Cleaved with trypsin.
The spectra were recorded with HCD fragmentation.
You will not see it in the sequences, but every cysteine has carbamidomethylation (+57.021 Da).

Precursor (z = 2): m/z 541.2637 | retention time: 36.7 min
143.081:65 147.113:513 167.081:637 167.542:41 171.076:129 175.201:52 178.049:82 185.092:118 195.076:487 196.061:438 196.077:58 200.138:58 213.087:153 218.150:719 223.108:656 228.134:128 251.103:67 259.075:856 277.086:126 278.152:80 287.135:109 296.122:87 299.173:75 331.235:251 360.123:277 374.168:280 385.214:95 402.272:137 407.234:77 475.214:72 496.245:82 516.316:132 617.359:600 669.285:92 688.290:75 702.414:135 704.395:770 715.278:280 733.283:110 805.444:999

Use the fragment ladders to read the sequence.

Precursor m/z 541.2637 at 2+ works out to 1080.513 Da neutral mass.

y series, C-terminal end first, starting from the mass of water plus a proton (19.018):
y1 147.113: +128.095 = K
y2 218.150: +71.037 = A
y3 331.235: +113.085 = L/I
y4 402.272: +71.037 = A
y5 516.316: +114.044 = N
y6 617.359: +101.043 = T
y7 704.395: +87.036 = S
y8 805.444: +101.049 = T
Mass difference, last y ion to MH+: 276.08 = perhaps E + M(+15.99) (order unknown)

Together the steps give [276.08]TSTNALAK, with each open stretch written as its mass. L = Leu or Ile.

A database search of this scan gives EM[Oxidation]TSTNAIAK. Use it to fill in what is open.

EM[Oxidation] weighs 276.078, for the gap of 276.08.
The peptide's calculated mass is 1080.512 Da.

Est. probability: 0.99
Fragment annotation:
ion	m/z
y(1)+	147.113
y(2)-H2O+	200.138
b(2)-CH4SO+	213.087
y(2)+	218.150
b(2)-H2O+	259.075
b(2)+	277.086
internal TNA	287.135
internal NAI	299.173
y(3)+	331.235
b(3)-H2O+	360.123
internal STNA	374.168
y(4)+	402.272
y(5)+	516.316
y(6)+	617.359
y(7)+	704.395
b(7)-H2O+	733.283
y(8)+	805.444